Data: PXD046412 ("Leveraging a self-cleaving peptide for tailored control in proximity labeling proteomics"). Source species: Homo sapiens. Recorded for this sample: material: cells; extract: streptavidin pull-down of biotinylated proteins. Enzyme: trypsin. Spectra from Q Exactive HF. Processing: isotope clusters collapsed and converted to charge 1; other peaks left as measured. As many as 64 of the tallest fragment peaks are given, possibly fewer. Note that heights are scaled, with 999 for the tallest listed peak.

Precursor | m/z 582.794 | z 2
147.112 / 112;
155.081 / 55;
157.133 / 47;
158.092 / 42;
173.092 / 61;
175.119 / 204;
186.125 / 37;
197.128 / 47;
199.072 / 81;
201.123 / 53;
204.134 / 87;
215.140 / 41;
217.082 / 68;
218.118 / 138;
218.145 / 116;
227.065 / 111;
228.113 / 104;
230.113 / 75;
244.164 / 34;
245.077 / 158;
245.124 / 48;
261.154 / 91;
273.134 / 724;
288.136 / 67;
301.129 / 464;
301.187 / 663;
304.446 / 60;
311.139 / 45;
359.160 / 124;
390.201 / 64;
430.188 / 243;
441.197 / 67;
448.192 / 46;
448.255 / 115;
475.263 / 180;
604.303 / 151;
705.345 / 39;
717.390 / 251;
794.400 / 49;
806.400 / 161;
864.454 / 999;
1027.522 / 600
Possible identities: {"HYFIEVNSR": "99%"}
Calculated monoisotopic mass: 1163.5724 Da | Explained intensity: 59% | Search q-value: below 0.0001 | From protein: Pyruvate carboxylase, mitochondrial (PC, P11498) | Position in protein: 320-328 | Protein's organism: Homo sapiens | Observed mass: 1163.573 Da
What each peak is:
mz,ion
158.092,y1-NH3
175.119,y1
245.124,y2-NH3
273.134,a2
301.129,b2
311.139,YF internal
390.201,FIE internal
430.188,b3-H2O
448.192,b3
475.263,y4
604.303,y5
717.390,y6
864.454,y7
1027.522,y8